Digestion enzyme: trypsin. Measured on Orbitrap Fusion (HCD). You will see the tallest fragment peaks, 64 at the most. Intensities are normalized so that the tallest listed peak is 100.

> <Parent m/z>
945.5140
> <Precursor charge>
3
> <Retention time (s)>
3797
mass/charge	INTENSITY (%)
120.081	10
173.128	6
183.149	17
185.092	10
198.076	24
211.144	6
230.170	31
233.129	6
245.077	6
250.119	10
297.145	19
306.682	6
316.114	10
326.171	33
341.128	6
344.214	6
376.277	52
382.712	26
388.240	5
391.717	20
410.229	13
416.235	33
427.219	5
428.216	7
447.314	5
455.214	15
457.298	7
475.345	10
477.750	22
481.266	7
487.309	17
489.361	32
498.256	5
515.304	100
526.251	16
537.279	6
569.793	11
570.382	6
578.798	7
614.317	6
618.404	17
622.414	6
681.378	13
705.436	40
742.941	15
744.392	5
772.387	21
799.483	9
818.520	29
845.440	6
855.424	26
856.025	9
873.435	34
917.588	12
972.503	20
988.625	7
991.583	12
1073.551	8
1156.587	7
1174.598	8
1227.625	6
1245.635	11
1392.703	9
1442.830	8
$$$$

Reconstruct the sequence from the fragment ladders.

At charge 3+, a precursor m/z of 945.5140 gives a neutral mass of 2833.520 Da.

The y series goes from the C-terminus, and its starting value is water plus a proton (19.018):
y1 376.277: +357.259 = K(+229.16)
y2 489.361: +113.084 = L/I
y3 618.404: +129.043 = E
y4 705.436: +87.032 = S
y5 818.520: +113.084 = L/I
y6 917.588: +99.068 = V
y7 988.625: +71.037 = A
y(n) 1442.830: +454.205 = a gap that this step does not resolve
Whole peptide (MH+) minus the last y ion: 1391.70 = a gap that this step does not resolve

In the b series, reading runs from the N-terminus and begins at a proton (1.007):
b(n) 416.235: +415.228 = possibly W, or A + D, or E + G, after taking off the terminal +229.16
b(n) 515.304: +99.069 = V
b(n) 772.387: +257.083 = possibly C(+57.02) + P, or E + Q
b(n) 873.435: +101.048 = T
b(n) 972.503: +99.068 = V
b(n) 1073.551: +101.048 = T
b(n) 1174.598: +101.047 = T
b(n) 1245.635: +71.037 = A
b(n) 1392.703: +147.068 = F

From these steps alone: [415.228 Da]V[257.083 Da]TVTTAF[454.205 Da]AVLSELK[+229.1629]. Read L as L or I.

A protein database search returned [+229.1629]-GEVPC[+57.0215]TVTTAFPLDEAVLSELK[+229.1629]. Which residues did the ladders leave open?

[+229.1629]-GE accounts for the 415.228 gap (calc. 415.227).
PC[+57.0215] accounts for the 257.083 gap (calc. 257.083).
PLDE accounts for the 454.205 gap (calc. 454.206).
Whole peptide: calculated 2833.519 Da, measured 2833.520.

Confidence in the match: very high
Matched peaks:
mz,ion
376.277,y1
489.361,y2
618.404,y3
705.436,y4
818.520,y5
917.588,y6
988.625,y7
1442.830,y11
416.235,b2
515.304,b3
772.387,b5
873.435,b6
972.503,b7
1073.551,b8
1174.598,b9
1245.635,b10
1392.703,b11
344.214,y4-H2O²⁺
855.424,b6-H2O
1156.587,b9-H2O
1227.625,b10-H2O
388.240,a2
487.309,a3
744.392,a5
845.440,a6
183.149,internal PL-CO
211.144,internal PL
245.077,internal DE
316.114,internal DEA
326.171,internal EVP
455.214,internal PLDE
526.251,internal PLDEA
120.081,imm(F)
230.170,intact tag